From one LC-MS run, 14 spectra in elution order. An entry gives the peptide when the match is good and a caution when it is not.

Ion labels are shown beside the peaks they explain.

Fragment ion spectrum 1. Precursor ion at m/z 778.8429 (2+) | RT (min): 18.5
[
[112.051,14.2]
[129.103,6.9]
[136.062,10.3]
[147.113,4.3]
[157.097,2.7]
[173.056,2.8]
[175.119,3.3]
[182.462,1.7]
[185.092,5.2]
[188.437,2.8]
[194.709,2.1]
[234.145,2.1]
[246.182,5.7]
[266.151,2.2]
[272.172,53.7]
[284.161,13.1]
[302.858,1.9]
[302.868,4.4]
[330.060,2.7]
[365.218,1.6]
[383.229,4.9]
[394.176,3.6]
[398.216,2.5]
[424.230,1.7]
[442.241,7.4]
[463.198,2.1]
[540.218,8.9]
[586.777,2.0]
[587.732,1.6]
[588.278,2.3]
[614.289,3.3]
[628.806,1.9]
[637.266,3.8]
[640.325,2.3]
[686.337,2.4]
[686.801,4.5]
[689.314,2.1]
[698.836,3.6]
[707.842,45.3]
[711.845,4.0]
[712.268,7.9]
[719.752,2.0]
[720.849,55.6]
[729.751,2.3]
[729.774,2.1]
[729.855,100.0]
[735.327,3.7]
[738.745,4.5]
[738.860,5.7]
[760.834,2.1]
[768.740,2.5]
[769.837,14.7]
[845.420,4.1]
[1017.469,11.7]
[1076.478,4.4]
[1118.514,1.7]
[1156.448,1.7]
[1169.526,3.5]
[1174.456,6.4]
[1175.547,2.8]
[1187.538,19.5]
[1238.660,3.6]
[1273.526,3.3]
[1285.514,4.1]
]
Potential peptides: no peptide assigned
Precursor neutral mass: 1555.671 Da

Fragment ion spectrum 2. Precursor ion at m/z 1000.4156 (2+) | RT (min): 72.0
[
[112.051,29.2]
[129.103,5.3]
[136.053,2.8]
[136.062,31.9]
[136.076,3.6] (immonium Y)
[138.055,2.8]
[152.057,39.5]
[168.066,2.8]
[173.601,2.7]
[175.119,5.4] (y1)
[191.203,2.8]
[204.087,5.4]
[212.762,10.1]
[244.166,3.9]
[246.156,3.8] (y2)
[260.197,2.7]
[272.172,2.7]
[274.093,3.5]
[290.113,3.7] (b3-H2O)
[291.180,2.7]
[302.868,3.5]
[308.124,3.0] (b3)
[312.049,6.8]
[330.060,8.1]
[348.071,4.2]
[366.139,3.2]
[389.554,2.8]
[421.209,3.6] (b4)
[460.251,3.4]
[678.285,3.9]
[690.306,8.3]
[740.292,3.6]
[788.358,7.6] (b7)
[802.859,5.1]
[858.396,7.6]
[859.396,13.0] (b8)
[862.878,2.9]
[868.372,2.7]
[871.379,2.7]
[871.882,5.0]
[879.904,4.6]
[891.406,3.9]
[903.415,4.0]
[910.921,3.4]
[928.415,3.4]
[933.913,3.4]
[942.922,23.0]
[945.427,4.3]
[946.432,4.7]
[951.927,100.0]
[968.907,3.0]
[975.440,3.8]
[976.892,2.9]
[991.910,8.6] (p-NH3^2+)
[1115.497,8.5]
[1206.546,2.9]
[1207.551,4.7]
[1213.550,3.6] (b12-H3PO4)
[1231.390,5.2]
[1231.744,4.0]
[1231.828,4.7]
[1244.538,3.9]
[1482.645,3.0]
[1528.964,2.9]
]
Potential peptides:
#1 GSYLTHEAS[Phospho]GLDEQGEAR, 0.80
Precursor neutral mass: 1998.817 Da

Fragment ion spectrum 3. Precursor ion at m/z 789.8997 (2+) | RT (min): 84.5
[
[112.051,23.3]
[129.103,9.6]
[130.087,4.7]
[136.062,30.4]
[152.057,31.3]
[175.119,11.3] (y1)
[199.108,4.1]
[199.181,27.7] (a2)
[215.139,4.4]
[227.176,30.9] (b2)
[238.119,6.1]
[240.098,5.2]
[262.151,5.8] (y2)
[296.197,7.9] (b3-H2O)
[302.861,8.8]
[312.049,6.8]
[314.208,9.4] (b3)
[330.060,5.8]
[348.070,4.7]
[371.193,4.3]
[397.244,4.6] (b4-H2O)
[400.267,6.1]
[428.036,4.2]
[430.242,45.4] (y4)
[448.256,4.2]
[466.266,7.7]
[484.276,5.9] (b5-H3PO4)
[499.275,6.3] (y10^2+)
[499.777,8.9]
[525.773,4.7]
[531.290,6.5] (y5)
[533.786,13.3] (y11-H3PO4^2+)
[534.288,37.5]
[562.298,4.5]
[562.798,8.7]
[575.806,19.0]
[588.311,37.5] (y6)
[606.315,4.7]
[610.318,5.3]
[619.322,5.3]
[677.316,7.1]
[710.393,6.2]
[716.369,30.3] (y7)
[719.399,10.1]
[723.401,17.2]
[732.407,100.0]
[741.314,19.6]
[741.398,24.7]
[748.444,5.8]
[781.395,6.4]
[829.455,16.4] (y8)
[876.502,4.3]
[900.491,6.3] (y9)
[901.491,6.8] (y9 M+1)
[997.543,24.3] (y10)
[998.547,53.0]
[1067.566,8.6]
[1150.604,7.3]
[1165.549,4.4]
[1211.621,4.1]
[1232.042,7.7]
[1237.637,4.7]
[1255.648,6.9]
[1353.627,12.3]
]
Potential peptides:
#1 LLSTS[Phospho]PALQGTPASR, 0.95
Backbone bonds with an ion: 11 of 14
Precursor neutral mass: 1577.785 Da
Order not fixed by the main ion series: T4-S5, P12-A13

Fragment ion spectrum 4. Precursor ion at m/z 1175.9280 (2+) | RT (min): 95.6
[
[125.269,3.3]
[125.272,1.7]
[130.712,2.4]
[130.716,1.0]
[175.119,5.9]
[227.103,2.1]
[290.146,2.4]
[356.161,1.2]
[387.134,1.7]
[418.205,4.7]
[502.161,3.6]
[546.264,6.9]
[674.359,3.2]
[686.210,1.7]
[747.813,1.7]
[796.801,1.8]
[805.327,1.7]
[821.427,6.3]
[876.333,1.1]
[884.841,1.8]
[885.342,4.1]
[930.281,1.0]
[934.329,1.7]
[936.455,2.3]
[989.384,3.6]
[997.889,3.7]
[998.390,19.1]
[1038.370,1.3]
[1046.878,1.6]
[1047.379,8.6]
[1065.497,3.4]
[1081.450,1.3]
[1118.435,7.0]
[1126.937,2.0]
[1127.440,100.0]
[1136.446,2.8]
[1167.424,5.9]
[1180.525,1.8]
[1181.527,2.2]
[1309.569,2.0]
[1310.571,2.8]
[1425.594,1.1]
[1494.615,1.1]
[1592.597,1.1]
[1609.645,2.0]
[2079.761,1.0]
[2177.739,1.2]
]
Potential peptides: unidentified
Precursor neutral mass: 2349.841 Da

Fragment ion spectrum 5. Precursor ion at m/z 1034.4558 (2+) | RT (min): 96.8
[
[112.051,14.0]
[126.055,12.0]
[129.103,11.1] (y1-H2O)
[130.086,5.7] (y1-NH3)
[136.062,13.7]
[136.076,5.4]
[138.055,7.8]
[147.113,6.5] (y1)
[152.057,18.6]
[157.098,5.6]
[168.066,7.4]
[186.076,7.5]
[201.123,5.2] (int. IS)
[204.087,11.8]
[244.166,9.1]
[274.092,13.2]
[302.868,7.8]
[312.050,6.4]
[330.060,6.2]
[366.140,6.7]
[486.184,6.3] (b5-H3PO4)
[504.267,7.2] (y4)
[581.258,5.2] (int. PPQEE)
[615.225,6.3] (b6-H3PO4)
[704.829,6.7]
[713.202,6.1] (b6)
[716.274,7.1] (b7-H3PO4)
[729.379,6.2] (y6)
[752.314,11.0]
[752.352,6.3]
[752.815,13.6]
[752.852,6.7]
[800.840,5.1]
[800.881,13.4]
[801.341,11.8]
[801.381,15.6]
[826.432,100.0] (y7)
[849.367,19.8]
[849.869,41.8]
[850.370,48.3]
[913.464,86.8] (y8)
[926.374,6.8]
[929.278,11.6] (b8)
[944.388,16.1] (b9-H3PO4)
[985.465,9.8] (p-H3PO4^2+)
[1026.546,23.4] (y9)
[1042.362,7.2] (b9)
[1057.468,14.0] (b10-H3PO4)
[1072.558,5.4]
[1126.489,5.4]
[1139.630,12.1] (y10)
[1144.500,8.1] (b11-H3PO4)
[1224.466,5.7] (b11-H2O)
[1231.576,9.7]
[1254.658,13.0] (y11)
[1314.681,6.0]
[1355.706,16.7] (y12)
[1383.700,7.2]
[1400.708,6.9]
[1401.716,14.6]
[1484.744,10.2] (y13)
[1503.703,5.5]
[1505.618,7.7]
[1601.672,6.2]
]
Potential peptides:
#1 T[Phospho]ESGEETDLISPPQEEVK, 0.70
#2 TES[Phospho]GEETDLISPPQEEVK, 0.30
Precursor neutral mass: 2066.897 Da

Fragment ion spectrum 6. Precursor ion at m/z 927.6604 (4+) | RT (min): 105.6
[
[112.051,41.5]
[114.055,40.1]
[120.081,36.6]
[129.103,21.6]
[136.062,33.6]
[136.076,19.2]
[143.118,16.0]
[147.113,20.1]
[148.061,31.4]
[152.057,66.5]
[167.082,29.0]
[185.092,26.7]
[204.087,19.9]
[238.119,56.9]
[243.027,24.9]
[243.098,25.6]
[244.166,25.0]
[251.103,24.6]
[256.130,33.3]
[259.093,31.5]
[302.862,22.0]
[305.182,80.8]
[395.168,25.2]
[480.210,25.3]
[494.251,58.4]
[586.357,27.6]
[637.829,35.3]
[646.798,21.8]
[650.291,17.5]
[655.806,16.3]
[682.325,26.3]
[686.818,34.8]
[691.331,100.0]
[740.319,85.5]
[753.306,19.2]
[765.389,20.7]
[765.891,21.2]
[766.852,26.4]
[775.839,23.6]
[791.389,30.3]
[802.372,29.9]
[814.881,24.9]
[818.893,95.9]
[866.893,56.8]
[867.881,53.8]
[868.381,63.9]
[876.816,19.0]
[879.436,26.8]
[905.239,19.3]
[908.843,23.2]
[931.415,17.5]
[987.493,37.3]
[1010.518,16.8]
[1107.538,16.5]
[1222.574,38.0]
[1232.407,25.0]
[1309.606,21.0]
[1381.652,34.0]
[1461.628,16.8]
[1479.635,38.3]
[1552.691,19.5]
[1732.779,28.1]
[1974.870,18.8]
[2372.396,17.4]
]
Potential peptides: no peptide assigned
Precursor neutral mass: 3706.612 Da

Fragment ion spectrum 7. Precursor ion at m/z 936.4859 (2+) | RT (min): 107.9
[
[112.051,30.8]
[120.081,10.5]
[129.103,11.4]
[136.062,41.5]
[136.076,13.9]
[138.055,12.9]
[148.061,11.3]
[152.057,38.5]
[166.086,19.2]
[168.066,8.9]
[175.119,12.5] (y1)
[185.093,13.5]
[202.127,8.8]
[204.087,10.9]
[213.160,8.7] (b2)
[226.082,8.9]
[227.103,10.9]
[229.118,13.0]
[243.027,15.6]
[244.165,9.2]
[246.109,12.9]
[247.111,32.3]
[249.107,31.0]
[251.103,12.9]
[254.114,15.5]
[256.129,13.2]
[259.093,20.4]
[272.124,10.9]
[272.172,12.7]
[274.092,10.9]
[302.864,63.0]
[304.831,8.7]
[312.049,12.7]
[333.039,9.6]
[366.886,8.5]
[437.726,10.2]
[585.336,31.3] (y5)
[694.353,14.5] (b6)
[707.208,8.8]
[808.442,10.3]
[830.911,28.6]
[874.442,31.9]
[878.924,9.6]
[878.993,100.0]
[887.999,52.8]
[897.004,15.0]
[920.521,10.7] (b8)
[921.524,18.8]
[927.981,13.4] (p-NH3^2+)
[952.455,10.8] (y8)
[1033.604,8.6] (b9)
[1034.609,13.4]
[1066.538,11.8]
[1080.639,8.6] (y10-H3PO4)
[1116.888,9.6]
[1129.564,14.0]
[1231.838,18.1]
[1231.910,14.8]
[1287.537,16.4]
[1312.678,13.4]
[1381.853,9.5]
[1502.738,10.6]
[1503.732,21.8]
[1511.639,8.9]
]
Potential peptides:
#1 LVSQEHLLLSS[Phospho]PEALR, 0.70
#2 LVSQEHLLLS[Phospho]SPEALR, 0.20
Precursor neutral mass: 1870.957 Da

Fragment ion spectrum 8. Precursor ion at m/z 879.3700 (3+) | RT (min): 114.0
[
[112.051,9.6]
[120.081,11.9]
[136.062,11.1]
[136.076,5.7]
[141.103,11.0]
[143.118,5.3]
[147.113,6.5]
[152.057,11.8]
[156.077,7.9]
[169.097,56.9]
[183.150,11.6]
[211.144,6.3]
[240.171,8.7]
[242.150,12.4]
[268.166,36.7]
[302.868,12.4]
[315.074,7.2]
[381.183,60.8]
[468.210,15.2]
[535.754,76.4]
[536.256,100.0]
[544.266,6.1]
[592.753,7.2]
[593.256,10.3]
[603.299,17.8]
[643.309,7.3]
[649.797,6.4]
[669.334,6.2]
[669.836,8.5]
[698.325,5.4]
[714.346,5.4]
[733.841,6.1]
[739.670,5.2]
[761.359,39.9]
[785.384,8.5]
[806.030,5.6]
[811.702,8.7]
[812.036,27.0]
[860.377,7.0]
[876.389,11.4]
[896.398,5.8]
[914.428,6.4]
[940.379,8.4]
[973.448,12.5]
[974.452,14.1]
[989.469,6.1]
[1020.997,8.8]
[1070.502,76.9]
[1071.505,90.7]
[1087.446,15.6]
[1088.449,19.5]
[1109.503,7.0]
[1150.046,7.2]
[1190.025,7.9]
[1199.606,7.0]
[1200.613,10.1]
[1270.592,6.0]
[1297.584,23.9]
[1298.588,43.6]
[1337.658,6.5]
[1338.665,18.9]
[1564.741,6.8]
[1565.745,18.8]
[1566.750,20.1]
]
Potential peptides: no confident match
Precursor neutral mass: 2635.088 Da

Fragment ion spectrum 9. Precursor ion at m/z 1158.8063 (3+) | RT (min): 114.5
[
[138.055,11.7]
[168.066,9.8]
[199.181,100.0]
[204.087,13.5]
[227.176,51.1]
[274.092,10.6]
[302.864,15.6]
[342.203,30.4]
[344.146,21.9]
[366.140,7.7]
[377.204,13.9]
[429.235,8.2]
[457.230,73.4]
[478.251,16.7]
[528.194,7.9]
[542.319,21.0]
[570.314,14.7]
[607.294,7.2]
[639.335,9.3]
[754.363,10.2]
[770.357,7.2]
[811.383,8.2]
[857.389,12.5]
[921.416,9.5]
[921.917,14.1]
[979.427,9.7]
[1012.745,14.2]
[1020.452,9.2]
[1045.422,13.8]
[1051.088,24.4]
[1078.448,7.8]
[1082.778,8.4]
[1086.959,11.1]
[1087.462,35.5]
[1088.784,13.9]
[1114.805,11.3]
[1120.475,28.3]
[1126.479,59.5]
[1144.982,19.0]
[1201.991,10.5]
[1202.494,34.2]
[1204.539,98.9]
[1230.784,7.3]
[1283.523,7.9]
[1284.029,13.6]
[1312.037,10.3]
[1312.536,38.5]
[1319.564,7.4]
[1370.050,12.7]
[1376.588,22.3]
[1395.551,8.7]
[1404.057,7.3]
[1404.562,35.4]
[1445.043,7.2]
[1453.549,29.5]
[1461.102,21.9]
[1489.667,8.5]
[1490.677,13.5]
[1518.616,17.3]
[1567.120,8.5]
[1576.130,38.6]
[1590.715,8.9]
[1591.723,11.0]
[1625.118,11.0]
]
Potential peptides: no confident match
Precursor neutral mass: 3473.397 Da

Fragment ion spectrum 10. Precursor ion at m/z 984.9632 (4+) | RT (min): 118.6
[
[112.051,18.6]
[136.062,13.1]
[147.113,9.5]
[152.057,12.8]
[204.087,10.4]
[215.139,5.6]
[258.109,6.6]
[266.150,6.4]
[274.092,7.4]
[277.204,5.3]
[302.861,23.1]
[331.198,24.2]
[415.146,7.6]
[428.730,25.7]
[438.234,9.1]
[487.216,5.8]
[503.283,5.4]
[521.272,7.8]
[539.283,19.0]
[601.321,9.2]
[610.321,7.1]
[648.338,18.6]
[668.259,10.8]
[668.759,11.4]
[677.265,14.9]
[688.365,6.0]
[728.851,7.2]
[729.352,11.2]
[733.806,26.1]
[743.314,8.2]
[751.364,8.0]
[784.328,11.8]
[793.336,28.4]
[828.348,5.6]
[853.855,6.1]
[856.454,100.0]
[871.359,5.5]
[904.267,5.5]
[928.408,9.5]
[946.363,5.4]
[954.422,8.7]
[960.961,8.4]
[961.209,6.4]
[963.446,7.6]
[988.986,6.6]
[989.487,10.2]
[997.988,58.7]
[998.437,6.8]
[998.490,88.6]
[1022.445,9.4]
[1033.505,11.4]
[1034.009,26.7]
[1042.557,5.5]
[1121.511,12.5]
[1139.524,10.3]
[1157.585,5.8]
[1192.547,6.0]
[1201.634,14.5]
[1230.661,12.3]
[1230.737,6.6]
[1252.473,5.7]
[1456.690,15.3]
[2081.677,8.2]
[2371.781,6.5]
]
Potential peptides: no confident match
Precursor neutral mass: 3935.824 Da

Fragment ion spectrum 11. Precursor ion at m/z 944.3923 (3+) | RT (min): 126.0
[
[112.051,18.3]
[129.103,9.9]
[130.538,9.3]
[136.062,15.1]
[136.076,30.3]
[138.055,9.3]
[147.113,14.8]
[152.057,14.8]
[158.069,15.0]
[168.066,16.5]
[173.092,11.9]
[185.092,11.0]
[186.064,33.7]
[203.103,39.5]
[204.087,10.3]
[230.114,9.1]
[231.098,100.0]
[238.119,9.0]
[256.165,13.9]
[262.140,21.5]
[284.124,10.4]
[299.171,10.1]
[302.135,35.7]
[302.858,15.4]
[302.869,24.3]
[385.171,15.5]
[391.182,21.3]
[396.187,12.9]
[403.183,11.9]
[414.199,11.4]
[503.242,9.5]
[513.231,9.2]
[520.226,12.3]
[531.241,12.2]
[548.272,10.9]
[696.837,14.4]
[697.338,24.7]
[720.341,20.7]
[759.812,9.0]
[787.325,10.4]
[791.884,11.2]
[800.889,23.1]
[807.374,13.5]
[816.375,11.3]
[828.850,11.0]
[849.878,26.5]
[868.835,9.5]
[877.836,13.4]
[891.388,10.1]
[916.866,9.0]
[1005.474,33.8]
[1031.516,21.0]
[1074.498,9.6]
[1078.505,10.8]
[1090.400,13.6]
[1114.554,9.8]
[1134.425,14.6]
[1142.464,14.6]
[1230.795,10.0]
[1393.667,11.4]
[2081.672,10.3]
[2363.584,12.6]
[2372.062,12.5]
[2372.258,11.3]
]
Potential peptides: no reliable match
Precursor neutral mass: 2830.155 Da

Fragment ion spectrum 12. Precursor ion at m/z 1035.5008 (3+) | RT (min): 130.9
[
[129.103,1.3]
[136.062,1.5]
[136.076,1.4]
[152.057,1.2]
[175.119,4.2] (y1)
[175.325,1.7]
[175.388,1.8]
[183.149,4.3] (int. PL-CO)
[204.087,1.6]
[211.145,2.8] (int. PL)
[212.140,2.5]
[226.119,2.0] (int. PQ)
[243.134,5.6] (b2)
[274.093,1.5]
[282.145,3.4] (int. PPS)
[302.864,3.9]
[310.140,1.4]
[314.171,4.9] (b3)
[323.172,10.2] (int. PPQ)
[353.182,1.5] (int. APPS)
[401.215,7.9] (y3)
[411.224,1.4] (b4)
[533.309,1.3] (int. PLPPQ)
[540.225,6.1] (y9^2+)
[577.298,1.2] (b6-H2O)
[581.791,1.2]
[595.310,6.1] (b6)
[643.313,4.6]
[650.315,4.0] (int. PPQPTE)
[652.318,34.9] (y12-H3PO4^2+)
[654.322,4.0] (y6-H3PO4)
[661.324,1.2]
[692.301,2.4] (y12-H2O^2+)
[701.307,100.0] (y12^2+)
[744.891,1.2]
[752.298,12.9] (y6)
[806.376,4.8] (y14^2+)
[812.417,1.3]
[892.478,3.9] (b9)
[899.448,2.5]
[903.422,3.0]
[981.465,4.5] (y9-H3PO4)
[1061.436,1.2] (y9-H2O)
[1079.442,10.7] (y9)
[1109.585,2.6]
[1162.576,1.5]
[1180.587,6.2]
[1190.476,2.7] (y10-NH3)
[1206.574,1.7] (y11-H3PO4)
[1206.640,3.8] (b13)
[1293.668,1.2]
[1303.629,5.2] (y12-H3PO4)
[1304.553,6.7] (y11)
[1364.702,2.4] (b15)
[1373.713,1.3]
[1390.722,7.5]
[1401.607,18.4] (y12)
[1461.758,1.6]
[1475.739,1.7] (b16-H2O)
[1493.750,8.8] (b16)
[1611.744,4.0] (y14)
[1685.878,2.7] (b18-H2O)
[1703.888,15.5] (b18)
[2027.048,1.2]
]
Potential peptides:
#1 LEAPPSPSLGSGLGTEPLPPQPTEPSS[Phospho]PER, 0.75
#2 LEAPPSPSLGSGLGTEPLPPQPTEPS[Phospho]SPER, 0.15
Precursor neutral mass: 3103.481 Da

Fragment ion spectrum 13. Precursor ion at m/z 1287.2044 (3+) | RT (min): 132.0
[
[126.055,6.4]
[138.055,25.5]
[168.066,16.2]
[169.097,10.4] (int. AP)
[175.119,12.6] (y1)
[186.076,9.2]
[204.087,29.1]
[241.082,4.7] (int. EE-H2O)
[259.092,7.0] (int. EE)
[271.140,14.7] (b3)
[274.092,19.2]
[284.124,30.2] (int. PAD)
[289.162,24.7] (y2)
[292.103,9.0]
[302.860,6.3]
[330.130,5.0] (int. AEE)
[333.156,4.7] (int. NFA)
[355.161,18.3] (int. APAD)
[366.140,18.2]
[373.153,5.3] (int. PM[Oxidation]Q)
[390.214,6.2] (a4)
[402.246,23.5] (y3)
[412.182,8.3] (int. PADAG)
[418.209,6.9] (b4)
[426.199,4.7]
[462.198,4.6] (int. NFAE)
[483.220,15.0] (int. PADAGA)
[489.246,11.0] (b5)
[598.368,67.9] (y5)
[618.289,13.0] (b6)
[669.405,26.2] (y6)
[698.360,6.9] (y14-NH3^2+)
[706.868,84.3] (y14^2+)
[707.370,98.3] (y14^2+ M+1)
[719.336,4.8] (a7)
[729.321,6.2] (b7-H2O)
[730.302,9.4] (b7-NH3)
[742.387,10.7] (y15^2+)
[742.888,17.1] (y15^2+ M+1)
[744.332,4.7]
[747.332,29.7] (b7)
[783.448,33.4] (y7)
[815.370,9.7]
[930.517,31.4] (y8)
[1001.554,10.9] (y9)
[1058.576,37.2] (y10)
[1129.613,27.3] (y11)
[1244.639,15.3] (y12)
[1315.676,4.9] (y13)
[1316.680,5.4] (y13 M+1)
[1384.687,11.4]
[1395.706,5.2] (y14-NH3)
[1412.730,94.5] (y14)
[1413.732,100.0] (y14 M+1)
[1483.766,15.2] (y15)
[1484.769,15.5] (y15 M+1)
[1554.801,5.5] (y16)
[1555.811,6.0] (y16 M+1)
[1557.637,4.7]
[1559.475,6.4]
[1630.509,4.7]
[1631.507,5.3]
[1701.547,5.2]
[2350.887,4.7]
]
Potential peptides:
#1 GVNFAEEPM[Oxidation]QS[Phospho]DSEDGEEEEAAPADAGAFNAPVINR, 0.60
#2 GVNFAEEPM[Oxidation]QSDS[Phospho]EDGEEEEAAPADAGAFNAPVINR, 0.40
Precursor neutral mass: 3858.591 Da

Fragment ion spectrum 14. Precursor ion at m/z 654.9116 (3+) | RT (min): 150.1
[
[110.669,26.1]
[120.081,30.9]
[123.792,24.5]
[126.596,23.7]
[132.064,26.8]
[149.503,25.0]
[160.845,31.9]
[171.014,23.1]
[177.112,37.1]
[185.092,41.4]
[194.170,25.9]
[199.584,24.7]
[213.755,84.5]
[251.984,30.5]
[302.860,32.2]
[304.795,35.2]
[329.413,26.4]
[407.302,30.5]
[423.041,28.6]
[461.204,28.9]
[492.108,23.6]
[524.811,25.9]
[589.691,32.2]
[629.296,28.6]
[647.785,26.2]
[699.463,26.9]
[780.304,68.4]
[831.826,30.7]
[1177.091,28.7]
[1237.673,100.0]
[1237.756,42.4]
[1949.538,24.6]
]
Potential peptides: unidentified
Precursor neutral mass: 1961.713 Da

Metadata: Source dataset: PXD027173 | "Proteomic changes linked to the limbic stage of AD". The origin of the sample is Homo sapiens. Sample details: material: brain tissue, entorhinal cortex; clinical group: Alzheimer's disease (Braak stage III-IV); extract: Fe(III)-IMAC phosphopeptide enrichment. Proteins were digested with trypsin. These are HCD spectra acquired on Q Exactive HF.